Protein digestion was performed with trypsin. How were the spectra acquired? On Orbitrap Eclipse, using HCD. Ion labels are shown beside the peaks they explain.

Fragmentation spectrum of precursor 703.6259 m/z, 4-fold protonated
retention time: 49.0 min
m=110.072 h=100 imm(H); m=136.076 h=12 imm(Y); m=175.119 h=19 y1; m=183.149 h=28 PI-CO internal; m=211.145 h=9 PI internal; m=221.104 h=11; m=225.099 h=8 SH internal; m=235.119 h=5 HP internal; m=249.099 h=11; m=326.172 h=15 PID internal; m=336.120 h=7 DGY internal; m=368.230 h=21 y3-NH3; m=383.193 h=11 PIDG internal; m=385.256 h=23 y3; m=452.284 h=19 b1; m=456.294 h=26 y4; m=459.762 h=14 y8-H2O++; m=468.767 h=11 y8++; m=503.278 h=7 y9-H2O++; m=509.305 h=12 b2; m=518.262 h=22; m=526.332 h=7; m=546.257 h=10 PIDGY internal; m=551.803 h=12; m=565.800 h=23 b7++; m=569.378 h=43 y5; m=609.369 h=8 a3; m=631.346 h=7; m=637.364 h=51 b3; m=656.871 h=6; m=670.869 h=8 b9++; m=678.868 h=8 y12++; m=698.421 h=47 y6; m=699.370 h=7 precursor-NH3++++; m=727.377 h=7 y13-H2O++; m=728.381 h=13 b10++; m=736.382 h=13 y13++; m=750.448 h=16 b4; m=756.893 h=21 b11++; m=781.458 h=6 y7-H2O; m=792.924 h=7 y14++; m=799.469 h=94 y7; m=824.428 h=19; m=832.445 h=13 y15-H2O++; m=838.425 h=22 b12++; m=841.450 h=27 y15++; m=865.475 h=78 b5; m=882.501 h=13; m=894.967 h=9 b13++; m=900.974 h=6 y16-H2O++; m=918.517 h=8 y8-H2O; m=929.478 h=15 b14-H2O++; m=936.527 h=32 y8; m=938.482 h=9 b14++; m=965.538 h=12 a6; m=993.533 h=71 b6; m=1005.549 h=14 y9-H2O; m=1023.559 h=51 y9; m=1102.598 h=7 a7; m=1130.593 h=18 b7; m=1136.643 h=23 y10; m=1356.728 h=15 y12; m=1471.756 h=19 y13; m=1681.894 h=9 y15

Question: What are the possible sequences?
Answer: [TMTpro]-FGQLDQHPIDGYLSHTELAPLR (99%)

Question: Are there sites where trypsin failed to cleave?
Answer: None were missed.